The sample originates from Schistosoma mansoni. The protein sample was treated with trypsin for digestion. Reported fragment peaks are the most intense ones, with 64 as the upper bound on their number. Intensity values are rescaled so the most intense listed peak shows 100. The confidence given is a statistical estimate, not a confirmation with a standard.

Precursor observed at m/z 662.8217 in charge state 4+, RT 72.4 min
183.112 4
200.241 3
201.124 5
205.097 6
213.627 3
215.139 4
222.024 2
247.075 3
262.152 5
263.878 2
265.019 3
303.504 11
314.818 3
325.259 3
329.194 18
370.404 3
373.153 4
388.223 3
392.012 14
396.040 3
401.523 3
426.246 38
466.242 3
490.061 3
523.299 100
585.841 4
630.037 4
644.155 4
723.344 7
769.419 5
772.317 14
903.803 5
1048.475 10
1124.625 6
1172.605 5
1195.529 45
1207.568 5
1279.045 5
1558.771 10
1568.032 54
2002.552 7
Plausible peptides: {"AREGNEDYIFHLLTGYMDPPPGR": "90%"}
Mods: none
Chemical formula: C118H174N32O36S
Calculated monoisotopic mass: 2647.2489 Da
Mass error: +3.3 ppm
Explained intensity: 58%
Cleavages seen: 8 of 22
Protein match: Cytochrome C1, putative (G4LZ24)
Protein's organism: Schistosoma mansoni
Residues whose order the peaks leave open: A1-D7, Y8-I9, H11-L12, T14-D18, P21-R23
Assignments:
y4++ 213.627
int LT 215.139
int MD 247.075
y5++ 262.152
y3 329.194
y4 426.246
y5 523.299
b12++ 723.344
b7 772.317
b9 1048.475
b10 1195.529
b13 1558.771